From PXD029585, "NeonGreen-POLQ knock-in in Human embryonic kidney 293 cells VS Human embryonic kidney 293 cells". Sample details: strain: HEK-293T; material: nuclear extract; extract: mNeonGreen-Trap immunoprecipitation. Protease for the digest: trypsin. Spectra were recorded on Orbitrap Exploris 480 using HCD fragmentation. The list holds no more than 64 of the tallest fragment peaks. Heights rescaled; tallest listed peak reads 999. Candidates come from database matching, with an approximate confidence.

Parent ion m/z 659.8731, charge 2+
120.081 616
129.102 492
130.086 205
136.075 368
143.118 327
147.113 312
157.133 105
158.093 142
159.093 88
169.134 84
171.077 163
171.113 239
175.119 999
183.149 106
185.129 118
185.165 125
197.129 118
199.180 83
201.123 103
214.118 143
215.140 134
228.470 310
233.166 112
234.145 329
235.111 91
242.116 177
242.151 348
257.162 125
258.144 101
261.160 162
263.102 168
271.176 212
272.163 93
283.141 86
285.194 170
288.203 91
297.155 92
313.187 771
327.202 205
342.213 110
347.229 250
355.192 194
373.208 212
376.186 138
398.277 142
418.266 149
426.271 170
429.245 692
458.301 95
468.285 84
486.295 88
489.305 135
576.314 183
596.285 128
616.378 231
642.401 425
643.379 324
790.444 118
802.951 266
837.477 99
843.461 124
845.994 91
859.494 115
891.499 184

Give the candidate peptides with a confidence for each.
GLSGLTTLFPGQK (prob. 99%)

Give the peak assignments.
429.245 y(4), 120.081 immonium F, 129.102 y(1)-18, 143.118 a(2), 147.113 y(1), 171.113 b(2), 373.208 int(GLTT), 130.086 y(1)-17, 891.499 y(8), 576.314 y(5), 257.162 y(2)-18, 790.444 y(7), 258.144 b(3), 297.155 b(4)-18, 283.141 int(PGQ)

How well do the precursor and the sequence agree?
Since the calculated m/z is 659.8719, the error works out to +1.8 ppm.

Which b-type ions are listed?
b2 and b3.

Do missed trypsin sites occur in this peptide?
The peptide contains none.